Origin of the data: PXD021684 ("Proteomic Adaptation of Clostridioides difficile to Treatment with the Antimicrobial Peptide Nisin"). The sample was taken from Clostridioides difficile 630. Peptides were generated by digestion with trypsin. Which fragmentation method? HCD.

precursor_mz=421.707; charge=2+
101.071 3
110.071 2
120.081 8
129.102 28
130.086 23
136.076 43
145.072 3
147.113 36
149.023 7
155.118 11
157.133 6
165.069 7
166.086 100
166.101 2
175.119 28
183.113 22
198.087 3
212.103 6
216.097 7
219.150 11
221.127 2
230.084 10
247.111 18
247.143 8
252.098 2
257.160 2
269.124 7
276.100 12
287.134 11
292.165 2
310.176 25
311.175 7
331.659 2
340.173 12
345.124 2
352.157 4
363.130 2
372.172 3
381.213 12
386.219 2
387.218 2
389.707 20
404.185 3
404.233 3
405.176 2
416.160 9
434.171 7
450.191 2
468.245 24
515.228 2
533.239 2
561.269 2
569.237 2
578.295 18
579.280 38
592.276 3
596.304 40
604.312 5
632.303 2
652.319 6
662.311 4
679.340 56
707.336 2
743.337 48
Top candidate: VM(+15.99)QSAYK
Match confidence: confident
Close rivals: none
Molecular formula: C36H59N9O12S | Cleavages seen: 6 of 6 | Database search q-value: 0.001 | Protein: Multidrug efflux pump (CD630_24070, Q181Y9) | Stretches of unproven order: none
What each peak is:
y1	147.113
y2	310.176
y3	381.213
y4	468.245
y5	596.304
y6	743.337
y6++	372.172
b2	247.111
b5	533.239
y1-H2O	129.102
y1-NH3	130.086
y2-H2O	292.165
y5-H2O	578.295
y5-NH3	579.280
y6-CH4SO	679.340
y6-CH4SO++	340.173
b2-CH4SO	183.113
b5-H2O	515.228
b6-CH4SO	632.303
precursor-CH4SO++	389.707
int(QS-H2O)	198.087
int(QS)	216.097
int(QSA-H2O)	269.124
int(M(+15.99)Q)	276.100
int(QSA)	287.134
int(M(+15.99)QS-H2O)	345.124
int(M(+15.99)QS)	363.130
int(M(+15.99)QSA)	434.171
Imm-Q	101.071
Imm-Y	136.076